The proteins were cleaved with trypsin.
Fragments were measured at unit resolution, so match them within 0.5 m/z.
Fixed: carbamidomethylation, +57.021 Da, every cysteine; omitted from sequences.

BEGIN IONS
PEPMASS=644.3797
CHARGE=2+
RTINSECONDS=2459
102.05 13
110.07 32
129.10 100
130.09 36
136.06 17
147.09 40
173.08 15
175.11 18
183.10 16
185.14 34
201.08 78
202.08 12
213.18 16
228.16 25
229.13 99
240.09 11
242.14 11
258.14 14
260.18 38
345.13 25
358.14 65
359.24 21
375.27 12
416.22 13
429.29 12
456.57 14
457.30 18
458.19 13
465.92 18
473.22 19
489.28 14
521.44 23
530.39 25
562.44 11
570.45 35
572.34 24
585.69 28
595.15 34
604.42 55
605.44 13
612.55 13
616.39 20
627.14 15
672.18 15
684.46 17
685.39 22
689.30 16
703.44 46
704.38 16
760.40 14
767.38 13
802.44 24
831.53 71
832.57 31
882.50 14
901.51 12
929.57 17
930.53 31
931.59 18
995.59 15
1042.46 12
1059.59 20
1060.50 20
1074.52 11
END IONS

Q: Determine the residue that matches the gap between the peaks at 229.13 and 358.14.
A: Observed 129.01, residue mass 129.04, matched to glutamate (E).

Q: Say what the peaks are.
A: 147.09 y1, 260.18 y2, 359.24 y3, 604.42 y6, 703.44 y7, 831.53 y8, 416.22 y8++, 930.53 y9, 465.92 y9++, 1059.59 y10, 530.39 y10++, 595.15 y11++, 229.13 b2, 358.14 b3, 457.30 b4, 684.46 b6, 929.57 b9, 129.10 y1-H2O, 242.14 y2-H2O, 685.39 y7-H2O, 201.08 a2, 429.29 a4, 901.51 a9, 605.44 y6 M+1, 704.38 y7 M+1, 832.57 y8 M+1, 931.59 y9 M+1

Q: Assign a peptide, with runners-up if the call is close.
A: VEEVKVSSAVLK [confident, 99%]